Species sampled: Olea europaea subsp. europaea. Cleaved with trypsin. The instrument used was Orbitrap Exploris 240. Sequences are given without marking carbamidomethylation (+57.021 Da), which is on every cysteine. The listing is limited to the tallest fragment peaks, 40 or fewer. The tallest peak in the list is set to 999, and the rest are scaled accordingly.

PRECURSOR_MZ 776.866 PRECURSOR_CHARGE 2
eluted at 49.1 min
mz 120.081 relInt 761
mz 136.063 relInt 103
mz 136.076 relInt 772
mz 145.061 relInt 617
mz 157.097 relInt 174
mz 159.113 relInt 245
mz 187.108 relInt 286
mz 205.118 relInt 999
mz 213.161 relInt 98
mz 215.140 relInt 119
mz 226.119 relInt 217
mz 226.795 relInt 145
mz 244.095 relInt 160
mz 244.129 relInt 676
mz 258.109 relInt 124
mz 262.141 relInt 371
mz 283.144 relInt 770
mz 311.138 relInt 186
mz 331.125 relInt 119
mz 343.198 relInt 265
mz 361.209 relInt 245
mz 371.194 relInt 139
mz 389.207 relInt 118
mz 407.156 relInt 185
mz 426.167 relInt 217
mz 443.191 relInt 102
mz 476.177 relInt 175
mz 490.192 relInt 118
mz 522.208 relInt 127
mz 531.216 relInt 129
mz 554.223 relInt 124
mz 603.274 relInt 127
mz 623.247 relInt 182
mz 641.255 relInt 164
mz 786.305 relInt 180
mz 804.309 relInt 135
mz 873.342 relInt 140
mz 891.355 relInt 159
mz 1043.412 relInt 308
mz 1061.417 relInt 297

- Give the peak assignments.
  205.118	y2 +SV
262.141	y3 +G
361.209	y4 +V
311.138	b2 +FY
426.167	b3 +D
554.223	b4 +Q
641.255	b5 +S
804.309	b6 +Y
891.355	b7 +S
187.108	y2-H2O
244.129	y3-H2O
343.198	y4-H2O
623.247	b5-H2O
786.305	b6-H2O
873.342	b7-H2O
1061.417	b9-H2O
283.144	a2
145.061	GS internal
157.097	VG internal
213.161	IV internal
215.140	TI internal
244.095	DQ internal
331.125	DQS internal
407.156	YDQ internal
120.081	imm. F
136.076	imm. Y

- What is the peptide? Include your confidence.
  FYDQSYSSTIVGSV (prob. 0.99)